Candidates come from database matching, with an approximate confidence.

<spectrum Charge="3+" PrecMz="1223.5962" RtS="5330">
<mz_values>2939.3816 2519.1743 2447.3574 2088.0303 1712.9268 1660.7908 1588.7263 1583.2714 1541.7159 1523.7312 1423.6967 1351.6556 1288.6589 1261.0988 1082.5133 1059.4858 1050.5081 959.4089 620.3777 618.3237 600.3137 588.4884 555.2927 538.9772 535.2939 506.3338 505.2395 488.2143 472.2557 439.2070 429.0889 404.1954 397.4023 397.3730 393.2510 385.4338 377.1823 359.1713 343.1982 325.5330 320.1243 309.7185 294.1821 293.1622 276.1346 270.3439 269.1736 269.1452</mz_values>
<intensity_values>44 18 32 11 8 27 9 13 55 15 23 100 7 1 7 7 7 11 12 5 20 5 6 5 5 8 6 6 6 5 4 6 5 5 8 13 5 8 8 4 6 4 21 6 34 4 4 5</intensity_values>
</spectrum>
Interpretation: GAFQTLLGDFVSTEDGTGIVHTAPGFGEEDNLVFK [90%]
Modifications: none | Bonds covered: 13 of 34 | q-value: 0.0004 | Protein: Isoleucine--tRNA ligase (ileS, A0AAE6ITW3) | Order taken from the database: G1-F3, L7-F10, V11-D15, G16-V20, T22-A23, P24-D30, F34-K35
Assignments: 1351.6556 y12, 276.1346 b3, 1660.7908 y15, 294.1821 y2, 600.3137 b6-H2O, 1523.7312 y14, 620.3777 y5, 2088.0303 y20, 393.2510 y3, 343.1982 int QTL, 359.1713 int PGFG, 506.3338 y4, 1050.5081 b10, 404.1954 b4, 320.1243 int GDF, 505.2395 b5, 488.2143 b5-NH3, 377.1823 int FQT, 618.3237 b6

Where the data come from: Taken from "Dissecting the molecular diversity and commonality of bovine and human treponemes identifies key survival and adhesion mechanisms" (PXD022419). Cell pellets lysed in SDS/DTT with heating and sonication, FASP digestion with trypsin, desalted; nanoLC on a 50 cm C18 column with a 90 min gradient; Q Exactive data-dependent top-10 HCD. The sample: organism: Treponema phagedenis; material: cell pellet. Protease: trypsin. These spectra were measured on Q Exactive.